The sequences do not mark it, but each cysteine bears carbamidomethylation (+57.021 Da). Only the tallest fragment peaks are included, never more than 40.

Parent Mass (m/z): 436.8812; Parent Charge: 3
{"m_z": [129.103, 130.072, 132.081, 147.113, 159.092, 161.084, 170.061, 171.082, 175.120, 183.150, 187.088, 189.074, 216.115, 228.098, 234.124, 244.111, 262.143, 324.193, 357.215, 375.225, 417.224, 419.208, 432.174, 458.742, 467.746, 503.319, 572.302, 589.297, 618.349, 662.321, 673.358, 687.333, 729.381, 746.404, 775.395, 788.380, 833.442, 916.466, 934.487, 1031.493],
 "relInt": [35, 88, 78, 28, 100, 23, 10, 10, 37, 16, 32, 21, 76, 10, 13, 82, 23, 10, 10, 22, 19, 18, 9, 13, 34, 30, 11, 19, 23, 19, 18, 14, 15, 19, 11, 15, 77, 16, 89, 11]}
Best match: MGWTSQDKLDK
Estimated probability: 99%
PTMs: none
Molecular formula: C56H89N15O19S
Calculated mass: 1307.6180 Da
Precursor mass error: +2.9 ppm
Intensity explained: 61%
Taxon: Brucella abortus
Precursor neutral mass: 1307.622 Da
Order taken from the database: G2-W3
Assigned peaks: {"147.113": "y1", "262.143": "y2", "375.225": "y3", "503.319": "y4", "618.349": "y5", "746.404": "y6", "833.442": "y7", "417.224": "y7²⁺", "934.487": "y8", "467.746": "y8²⁺", "589.297": "y10²⁺", "129.103": "y1-H2O", "357.215": "y3-H2O", "729.381": "y6-NH3", "916.466": "y8-H2O", "458.742": "y8-H2O²⁺", "216.115": "int GW-CO", "244.111": "int GW", "432.174": "int TSQD", "159.092": "imm. W"}

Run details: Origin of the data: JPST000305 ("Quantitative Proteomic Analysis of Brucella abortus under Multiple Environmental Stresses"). Sampled organism(s): Brucella abortus. Conditions of this sample: strain: 104-M; material: cells. Digest: trypsin. Note that the instrument was Q Exactive.